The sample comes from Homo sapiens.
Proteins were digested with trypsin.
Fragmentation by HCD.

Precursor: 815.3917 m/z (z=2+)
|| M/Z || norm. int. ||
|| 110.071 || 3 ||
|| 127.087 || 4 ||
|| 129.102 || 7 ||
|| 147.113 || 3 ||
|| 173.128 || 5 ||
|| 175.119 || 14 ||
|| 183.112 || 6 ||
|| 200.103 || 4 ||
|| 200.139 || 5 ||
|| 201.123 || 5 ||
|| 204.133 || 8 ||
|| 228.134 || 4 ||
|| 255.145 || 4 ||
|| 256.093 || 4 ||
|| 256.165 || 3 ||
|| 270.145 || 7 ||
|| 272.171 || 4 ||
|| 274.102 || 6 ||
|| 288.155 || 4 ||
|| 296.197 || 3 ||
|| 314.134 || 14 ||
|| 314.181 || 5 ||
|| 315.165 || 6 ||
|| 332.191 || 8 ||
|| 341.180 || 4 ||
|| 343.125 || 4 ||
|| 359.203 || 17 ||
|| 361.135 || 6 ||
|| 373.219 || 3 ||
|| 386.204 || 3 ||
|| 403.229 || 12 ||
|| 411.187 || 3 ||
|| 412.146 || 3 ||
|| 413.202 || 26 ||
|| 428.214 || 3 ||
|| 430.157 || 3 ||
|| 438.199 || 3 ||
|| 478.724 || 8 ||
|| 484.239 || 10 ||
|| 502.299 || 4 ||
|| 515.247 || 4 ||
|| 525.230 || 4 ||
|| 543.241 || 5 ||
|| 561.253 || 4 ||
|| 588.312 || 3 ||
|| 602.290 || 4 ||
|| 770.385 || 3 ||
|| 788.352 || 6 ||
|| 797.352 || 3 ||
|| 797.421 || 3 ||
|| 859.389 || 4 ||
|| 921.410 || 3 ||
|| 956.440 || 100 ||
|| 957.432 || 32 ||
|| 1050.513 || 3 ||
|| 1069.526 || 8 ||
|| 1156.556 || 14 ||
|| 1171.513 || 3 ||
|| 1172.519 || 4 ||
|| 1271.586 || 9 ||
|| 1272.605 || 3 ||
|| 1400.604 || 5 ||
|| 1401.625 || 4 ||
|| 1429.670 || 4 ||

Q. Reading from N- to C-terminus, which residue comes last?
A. It is arginine (R).

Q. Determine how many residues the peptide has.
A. Its length is 16 residues.

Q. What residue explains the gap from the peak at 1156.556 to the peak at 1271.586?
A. The spacing comes out at 115.030. That corresponds to aspartate (D), residue mass 115.027.

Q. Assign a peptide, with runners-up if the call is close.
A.
#1 LSSAN(deam)SLPAGEQDSPR - 99%

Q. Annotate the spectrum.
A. 173.128 a2 | 175.119 y1 | 183.112 b2-H2O | 201.123 b2 | 255.145 y2-NH3 | 256.093 internal-SAN(deam)-H2O | 270.145 b3-H2O | 272.171 y2 | 274.102 internal-SAN(deam) | 288.155 b3 | 341.180 b4-H2O | 359.203 y3 | 361.135 internal-SSAN(deam) | 413.202 internal-N(deam)SLP | 430.157 internal-GEQD | 478.724 y9++ | 543.241 b6-H2O | 561.253 b6 | 602.290 y5 | 788.352 y7 | 859.389 y8 | 956.440 y9 | 1069.526 y10 | 1156.556 b12 | 1271.586 b13

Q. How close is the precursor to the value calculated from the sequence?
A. The error is +2.9 ppm, given a calculated m/z of 815.3894.

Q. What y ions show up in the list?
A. y1, y2, y3, y5, y7, y8, y9 and y10.

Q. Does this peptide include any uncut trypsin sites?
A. The peptide contains none.